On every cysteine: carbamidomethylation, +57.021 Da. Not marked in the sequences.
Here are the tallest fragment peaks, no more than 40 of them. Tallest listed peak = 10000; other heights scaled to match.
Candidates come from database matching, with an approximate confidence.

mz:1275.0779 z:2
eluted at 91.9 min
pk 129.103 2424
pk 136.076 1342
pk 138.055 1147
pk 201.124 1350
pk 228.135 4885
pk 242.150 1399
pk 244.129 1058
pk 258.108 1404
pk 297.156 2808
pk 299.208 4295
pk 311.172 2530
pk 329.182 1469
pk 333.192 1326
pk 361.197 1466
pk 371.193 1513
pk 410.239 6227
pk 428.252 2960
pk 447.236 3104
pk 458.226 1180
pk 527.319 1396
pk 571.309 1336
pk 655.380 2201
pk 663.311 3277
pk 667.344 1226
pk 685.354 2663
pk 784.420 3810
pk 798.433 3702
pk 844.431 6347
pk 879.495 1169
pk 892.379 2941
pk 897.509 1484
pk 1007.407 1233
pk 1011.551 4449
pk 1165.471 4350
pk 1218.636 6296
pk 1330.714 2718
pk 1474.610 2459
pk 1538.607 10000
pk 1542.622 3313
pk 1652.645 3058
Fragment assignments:
333.192 y2
447.236 y3
663.311 y5
892.379 y7
1007.407 y8
1165.471 y10
1538.607 y13
1652.645 y14
228.135 b3
527.319 b6
655.380 b7
784.420 b8
897.509 b9
1011.551 b10
129.103 y1-H2O
1474.610 y13-CH4SO
879.495 b9-H2O
201.124 int SL
242.150 int LQ
244.129 int GVS
258.108 int QE
311.172 int SLQ-H2O
329.182 int SLQ
371.193 int LQE
428.252 int VSLQ
458.226 int SLQE
Putative peptide: VAGVSLQELNPEM(ox)GTDNDSENWK
Conf.: 99%
Chemical formula: C106H165N29O42S | Explained intensity: 60% | Protein match: L-lactate dehydrogenase B chain (LDHB, P07195) | Position in protein: 207-229 | Precursor neutral mass: 2548.141 Da

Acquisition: Derived from Homo sapiens. Method used for fragmentation: HCD.